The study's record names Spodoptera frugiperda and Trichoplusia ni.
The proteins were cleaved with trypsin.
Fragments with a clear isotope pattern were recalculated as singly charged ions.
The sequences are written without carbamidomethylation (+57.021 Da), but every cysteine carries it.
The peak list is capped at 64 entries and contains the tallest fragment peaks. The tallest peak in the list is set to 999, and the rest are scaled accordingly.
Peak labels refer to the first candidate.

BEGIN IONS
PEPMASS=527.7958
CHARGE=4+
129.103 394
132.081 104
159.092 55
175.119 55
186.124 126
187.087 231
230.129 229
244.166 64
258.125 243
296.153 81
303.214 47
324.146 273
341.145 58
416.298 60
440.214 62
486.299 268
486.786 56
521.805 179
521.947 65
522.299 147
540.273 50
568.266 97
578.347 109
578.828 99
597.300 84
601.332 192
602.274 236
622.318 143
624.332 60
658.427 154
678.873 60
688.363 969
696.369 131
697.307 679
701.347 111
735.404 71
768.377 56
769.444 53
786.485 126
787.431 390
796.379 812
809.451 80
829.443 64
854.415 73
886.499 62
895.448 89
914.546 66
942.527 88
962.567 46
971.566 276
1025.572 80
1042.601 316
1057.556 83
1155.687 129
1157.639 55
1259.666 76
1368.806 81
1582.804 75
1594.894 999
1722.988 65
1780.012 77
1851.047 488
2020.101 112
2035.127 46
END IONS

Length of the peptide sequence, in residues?
It has 19 residues.

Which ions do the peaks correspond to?
159.092 -> imm(W), 175.119 -> y1, 230.129 -> a2, 258.125 -> b2, 303.214 -> y2, 341.145 -> PEN internal, 416.298 -> y3, 440.214 -> PENV internal, 521.805 -> y9++, 578.347 -> y10++, 658.427 -> y5, 786.485 -> y6, 854.415 -> b8, 914.546 -> y7, 971.566 -> y8, 1025.572 -> y9-NH3, 1042.601 -> y9, 1155.687 -> y10, 1368.806 -> y12, 1594.894 -> y14, 1722.988 -> y15, 1780.012 -> y16, 1851.047 -> y17, 2020.101 -> y18-NH3

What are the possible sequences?
AWAGKPENVLAGQQELIKR 99%

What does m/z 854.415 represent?
What appears at m/z 854.415 is b8, namely the first 8 residues (AWAGKPEN), charge 1+.

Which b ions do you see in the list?
b2 and b8.